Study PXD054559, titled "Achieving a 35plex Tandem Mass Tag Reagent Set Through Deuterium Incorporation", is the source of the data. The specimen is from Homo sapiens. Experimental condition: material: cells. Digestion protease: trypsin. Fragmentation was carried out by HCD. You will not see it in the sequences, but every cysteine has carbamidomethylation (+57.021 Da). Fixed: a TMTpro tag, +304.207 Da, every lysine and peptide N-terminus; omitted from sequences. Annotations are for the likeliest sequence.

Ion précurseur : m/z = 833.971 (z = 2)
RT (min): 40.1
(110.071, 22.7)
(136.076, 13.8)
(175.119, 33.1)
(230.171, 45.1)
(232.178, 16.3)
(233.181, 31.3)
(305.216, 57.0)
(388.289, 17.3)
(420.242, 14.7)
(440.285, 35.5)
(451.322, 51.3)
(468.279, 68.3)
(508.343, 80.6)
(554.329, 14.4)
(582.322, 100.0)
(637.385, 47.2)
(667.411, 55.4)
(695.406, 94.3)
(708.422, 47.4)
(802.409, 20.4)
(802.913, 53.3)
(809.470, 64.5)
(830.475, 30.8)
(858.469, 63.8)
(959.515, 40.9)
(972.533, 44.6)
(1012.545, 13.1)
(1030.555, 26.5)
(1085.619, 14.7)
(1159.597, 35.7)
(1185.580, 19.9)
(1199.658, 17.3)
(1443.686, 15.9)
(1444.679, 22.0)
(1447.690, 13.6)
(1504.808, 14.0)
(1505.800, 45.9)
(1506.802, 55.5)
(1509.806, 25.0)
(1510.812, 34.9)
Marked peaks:
451.322  y1 +K
508.343  y2 +G
637.385  y3 +E
708.422  y4 +A
809.470  y5 +T
972.533  y6 +Y
1085.619  y7 +L
1199.658  y8 +N
468.279  b1 +Y
582.322  b2 +N
695.406  b3 +L
858.469  b4 +Y
959.515  b5 +T
1030.555  b6 +A
1159.597  b7 +E
1012.545  b6-H2O
440.285  a1
554.329  a2
667.411  a3
830.475  a4
136.076  Y immonium
305.216  whole tag
Match: YNLYTAEGK
Confidence in the match: 99%
Elemental formula: C64[13C]14H121N13[15N]4O22
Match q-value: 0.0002
Observed mass: 1665.927 Da
Residues whose order the peaks leave open: none